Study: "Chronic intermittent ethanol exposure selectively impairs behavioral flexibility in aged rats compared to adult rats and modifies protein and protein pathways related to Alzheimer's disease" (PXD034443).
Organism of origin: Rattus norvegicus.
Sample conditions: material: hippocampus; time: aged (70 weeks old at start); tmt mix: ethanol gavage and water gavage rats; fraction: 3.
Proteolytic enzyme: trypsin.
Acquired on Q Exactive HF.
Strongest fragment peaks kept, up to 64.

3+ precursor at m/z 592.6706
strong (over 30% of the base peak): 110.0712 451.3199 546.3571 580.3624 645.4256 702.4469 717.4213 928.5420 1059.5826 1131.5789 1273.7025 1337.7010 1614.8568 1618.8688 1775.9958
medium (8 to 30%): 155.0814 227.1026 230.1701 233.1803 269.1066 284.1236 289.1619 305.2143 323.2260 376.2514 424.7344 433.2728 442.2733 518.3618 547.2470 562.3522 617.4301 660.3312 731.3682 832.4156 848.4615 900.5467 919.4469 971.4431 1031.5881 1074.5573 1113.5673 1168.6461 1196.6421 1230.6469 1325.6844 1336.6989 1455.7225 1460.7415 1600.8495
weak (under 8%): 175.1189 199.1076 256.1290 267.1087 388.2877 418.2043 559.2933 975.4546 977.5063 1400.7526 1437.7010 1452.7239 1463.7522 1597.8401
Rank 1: [TMTpro]-AGLVGPEMHEK[TMTpro]
Assignment confidence: 99%
Other candidates: none close
Mods: a TMTpro tag on the N-terminus and a TMTpro tag on K11; Chemical formula: C66[13C]14H132N16[15N]4O22S; Backbone bonds with an ion: 10 of 10; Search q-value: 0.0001; Precursor neutral mass: 1774.990 Da; Stretches of unproven order: none
Fragment matches:
110.0712	Imm-H
155.0814	GP internal
199.1076	PE-28 internal
227.1026	PE internal
267.1087	HE internal
269.1066	MH internal
284.1236	GPE internal
305.2143	intact tag
376.2514	b1
424.7344	y4^2
433.2728	b2
451.3199	y1
518.3618	a3
546.3571	b3
562.3522	y2-18
580.3624	y2
617.4301	a4
645.4256	b4
702.4469	b5
717.4213	y3
848.4615	y4
900.5467	a7
928.5420	b7
977.5063	y5
1031.5881	a8
1059.5826	b8
1074.5573	y6
1113.5673	y7-18
1131.5789	y7
1168.6461	a9
1196.6421	b9
1230.6469	y8
1325.6844	b10
1400.7526	y10
1775.9958	precursor